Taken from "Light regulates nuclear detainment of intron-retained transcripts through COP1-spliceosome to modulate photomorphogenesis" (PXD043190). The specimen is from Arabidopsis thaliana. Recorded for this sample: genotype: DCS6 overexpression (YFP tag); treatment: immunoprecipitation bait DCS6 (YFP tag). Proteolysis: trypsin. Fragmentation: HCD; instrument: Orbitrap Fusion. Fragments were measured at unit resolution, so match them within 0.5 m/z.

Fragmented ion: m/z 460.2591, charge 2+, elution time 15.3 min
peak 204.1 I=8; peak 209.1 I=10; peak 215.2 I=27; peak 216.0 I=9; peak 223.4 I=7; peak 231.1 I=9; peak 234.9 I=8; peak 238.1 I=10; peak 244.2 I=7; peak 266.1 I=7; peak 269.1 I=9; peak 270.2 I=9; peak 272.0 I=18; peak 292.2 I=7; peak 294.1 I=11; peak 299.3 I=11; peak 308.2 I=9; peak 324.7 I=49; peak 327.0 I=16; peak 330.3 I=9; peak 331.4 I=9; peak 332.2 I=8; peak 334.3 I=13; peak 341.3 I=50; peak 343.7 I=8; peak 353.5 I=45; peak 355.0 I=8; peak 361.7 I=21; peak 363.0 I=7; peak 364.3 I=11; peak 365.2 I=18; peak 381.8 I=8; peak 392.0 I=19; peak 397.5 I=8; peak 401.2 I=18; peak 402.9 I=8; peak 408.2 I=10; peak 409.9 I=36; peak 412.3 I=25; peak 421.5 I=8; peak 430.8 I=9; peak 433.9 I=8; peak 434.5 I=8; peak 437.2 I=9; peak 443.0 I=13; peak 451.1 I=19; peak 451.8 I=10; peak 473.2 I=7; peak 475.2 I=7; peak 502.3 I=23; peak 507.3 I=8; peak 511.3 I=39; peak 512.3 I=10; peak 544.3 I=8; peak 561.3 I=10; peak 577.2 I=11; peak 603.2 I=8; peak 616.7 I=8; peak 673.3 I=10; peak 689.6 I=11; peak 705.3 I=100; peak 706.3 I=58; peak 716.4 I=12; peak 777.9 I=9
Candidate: TIGHVAHGK
Probability correct: 0.99
Also possible: none in contention
Modified residues: none; Chemical formula: C40H66N14O11; Calculated mass: 918.5035 Da; Intensity explained: 48%; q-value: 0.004; Cleavage: one end was not made by the enzyme; Residues the ladder does not order: G8-K9
Peak assignments:
peak 204.1 I=8 [y2]; peak 209.1 I=10 [unassigned]; peak 215.2 I=27 [b2]; peak 216.0 I=9 [unassigned]; peak 223.4 I=7 [unassigned]; peak 231.1 I=9 [unassigned]; peak 234.9 I=8 [unassigned]; peak 238.1 I=10 [unassigned]; peak 244.2 I=7 [a3]; peak 266.1 I=7 [unassigned]; peak 269.1 I=9 [unassigned]; peak 270.2 I=9 [unassigned]; peak 272.0 I=18 [unassigned]; peak 292.2 I=7 [unassigned]; peak 294.1 I=11 [unassigned]; peak 299.3 I=11 [unassigned]; peak 308.2 I=9 [unassigned]; peak 324.7 I=49 [y6²⁺]; peak 327.0 I=16 [unassigned]; peak 330.3 I=9 [unassigned]; peak 331.4 I=9 [unassigned]; peak 332.2 I=8 [unassigned]; peak 334.3 I=13 [unassigned]; peak 341.3 I=50 [y3]; peak 343.7 I=8 [unassigned]; peak 353.5 I=45 [y7²⁺]; peak 355.0 I=8 [unassigned]; peak 361.7 I=21 [unassigned]; peak 363.0 I=7 [unassigned]; peak 364.3 I=11 [unassigned]; peak 365.2 I=18 [unassigned]; peak 381.8 I=8 [unassigned]; peak 392.0 I=19 [unassigned]; peak 397.5 I=8 [unassigned]; peak 401.2 I=18 [unassigned]; peak 402.9 I=8 [unassigned]; peak 408.2 I=10 [unassigned]; peak 409.9 I=36 [y8²⁺]; peak 412.3 I=25 [y4]; peak 421.5 I=8 [unassigned]; peak 430.8 I=9 [unassigned]; peak 433.9 I=8 [unassigned]; peak 434.5 I=8 [unassigned]; peak 437.2 I=9 [unassigned]; peak 443.0 I=13 [unassigned]; peak 451.1 I=19 [unassigned]; peak 451.8 I=10 [unassigned]; peak 473.2 I=7 [unassigned]; peak 475.2 I=7 [unassigned]; peak 502.3 I=23 [unassigned]; peak 507.3 I=8 [unassigned]; peak 511.3 I=39 [y5]; peak 512.3 I=10 [y5+i]; peak 544.3 I=8 [unassigned]; peak 561.3 I=10 [b6-H2O]; peak 577.2 I=11 [unassigned]; peak 603.2 I=8 [unassigned]; peak 616.7 I=8 [unassigned]; peak 673.3 I=10 [unassigned]; peak 689.6 I=11 [unassigned]; peak 705.3 I=100 [y7]; peak 706.3 I=58 [y7+i]; peak 716.4 I=12 [b7]; peak 777.9 I=9 [unassigned]